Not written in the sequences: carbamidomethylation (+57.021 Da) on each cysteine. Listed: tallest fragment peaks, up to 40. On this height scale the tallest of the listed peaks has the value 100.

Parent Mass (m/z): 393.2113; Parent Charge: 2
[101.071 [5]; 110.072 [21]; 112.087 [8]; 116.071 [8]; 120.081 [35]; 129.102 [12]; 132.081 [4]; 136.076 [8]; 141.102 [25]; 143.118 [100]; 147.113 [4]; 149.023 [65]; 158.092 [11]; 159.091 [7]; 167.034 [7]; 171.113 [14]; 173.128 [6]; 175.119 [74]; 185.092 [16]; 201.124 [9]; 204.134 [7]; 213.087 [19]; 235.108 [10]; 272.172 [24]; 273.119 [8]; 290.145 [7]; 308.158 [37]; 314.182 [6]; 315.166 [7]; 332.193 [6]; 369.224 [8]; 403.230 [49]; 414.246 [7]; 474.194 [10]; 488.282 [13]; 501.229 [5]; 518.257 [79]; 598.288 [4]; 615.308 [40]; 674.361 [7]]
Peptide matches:
* GLPDLDR - 98%
Mods: none; Elemental formula: C33H56N10O12; Mass error: +0.2 ppm; Explained intensity: 60%; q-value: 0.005; Stretches of unproven order: G1-L2
Peak identities:
175.12 → y1 +R
290.15 → y2 +D
403.23 → y3 +L
518.26 → y4 +D
615.31 → y5 +P
308.16 → y5^2+
171.11 → b2 +GL
158.09 → y1-NH3
273.12 → y2-NH3
501.23 → y4-NH3
598.29 → y5-NH3
143.12 → a2
185.09 → int PD-CO
213.09 → int PD
112.09 → immonium R-NH3

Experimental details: Sample source (organism): Synechococcus elongatus PCC 7942 = FACHB-805. Sample details: strain: PCC 7942; material: isolated thylakoid membranes; genotype: wild type; medium: BG11; treatment: growth light (40 µmol photons m-2 s-1); time: 14 days. The sample was digested using trypsin. MS/MS acquired on Q Exactive.